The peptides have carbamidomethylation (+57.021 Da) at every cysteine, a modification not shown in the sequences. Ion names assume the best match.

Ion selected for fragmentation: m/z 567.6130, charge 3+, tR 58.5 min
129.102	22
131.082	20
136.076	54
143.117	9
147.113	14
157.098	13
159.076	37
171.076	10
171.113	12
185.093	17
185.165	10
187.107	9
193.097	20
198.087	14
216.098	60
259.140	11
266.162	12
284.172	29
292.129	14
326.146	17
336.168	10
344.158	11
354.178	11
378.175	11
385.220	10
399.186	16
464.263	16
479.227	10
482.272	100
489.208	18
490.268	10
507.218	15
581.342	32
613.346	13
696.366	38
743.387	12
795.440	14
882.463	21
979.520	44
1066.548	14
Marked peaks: y1-H2O at 129.102; a2 at 131.082; imm. Y at 136.076; y1 at 147.113; int(SP-CO) at 157.098; b2 at 159.076; int(SP) at 185.093; int(SV) at 187.107; b3-H2O at 198.087; b3 at 216.098; y2-H2O at 266.162; y2 at 284.172; int(YQ) at 292.129; b5-H2O at 326.146; int(PTH) at 336.168; b5 at 344.158; y3 at 385.220; int(PSVD) at 399.186; y4-H2O at 464.263; a6 at 479.227; y4 at 482.272; b6-H2O at 489.208; y9 2+ at 490.268; b6 at 507.218; y5 at 581.342; y6 at 696.366; y7 at 795.440; y8 at 882.463; y9 at 979.520; y10 at 1066.548
Putative peptide: TGGAGYQSPSVDVPTHK [99%]
PTMs: none
Molecular formula: C73H113N21O26
Precursor error: +0.4 ppm
Matched intensity: 86%
Backbone bonds with an ion: 14 of 16
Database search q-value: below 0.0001
Protein match: Ferredoxin (GLYMA_05G112100, A0A0R0JTR0)
Organism: Glycine max
Precursor neutral mass: 1699.817 Da
Order not shown by the fragments: T1-G2, A4-G5

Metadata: Sample origin: Glycine max. Experimental condition: material: leaf; setting: growth chamber, vermiculite; time: 28 days after planting. For digestion, trypsin was used. Measured on Q Exactive HF.